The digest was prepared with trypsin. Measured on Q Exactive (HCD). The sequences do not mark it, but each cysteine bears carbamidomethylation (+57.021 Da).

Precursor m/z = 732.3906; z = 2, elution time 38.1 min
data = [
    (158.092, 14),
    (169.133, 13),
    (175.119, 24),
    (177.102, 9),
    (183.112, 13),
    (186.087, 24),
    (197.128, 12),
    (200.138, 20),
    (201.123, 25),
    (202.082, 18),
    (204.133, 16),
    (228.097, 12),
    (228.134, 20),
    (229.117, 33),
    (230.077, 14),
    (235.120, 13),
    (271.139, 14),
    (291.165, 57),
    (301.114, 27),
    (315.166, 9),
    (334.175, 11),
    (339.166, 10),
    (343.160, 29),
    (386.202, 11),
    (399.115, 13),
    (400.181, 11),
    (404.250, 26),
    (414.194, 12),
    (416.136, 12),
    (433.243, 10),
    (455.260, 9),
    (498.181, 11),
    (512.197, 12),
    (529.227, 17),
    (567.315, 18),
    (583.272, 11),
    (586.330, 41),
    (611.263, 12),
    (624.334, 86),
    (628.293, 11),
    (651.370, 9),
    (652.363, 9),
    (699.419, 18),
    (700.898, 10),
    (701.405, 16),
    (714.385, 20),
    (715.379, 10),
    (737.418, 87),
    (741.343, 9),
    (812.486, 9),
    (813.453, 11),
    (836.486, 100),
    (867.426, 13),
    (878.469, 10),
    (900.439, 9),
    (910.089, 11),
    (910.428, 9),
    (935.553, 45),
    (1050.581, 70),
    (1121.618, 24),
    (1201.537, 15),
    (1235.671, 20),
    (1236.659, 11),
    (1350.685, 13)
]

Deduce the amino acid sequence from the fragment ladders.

The 2+ precursor ion, m/z 732.3906, has neutral mass 1462.767 Da.

Stepping through the y ions from the C-terminus, beginning from water plus a proton (19.018):
y2 204.133: +185.115 = a gap that could be G + K
y3 291.165: +87.032 = S
y4 404.250: +113.085 = L/I
y5 567.315: +163.065 = Y
y6 624.334: +57.019 = G
y7 737.418: +113.084 = L/I
y8 836.486: +99.068 = V
y9 935.553: +99.067 = V
y10 1050.581: +115.028 = D
y11 1121.618: +71.037 = A
y12 1235.671: +114.053 = N
y13 1350.685: +115.014 = D
From the last y ion to the intact peptide (MH+): 113.09 = L/I

Reading from the N-terminal end, the b series starts at a proton (1.007):
b2 229.117: +228.110 = a gap that could be D + L/I, or E + V, or M + P
b3 343.160: +114.043 = N
b4 414.194: +71.034 = A
b5 529.227: +115.033 = D
b6 628.293: +99.066 = V

Combined: LDNADVVLGYLS[185.115 Da]. These steps give only the mass of each gap. Each L may be isoleucine.

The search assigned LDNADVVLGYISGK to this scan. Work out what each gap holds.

Gap 185.115 -> GK (185.116)
The peptide's calculated mass is 1462.767 Da.

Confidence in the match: 0.99
Peak labels: 158.09 [internal NA-CO], 186.09 [internal NA], 201.12 [a2+], 202.08 [internal DN-CO], 204.13 [y2+], 229.12 [b2+], 230.08 [internal DN], 291.17 [y3+], 301.11 [internal DNA], 315.17 [a3+], 334.18 [internal LGY], 343.16 [b3+], 386.20 [a4+], 400.18 [internal NADV], 404.25 [y4+], 414.19 [b4+], 433.24 [internal VLGY], 512.20 [b5-NH3+], 529.23 [b5+], 567.32 [y5+], 611.26 [b6-NH3+], 624.33 [y6+], 628.29 [b6+], 737.42 [y7+], 836.49 [y8+], 935.55 [y9+], 1050.58 [y10+], 1121.62 [y11+], 1235.67 [y12+], 1350.69 [y13+]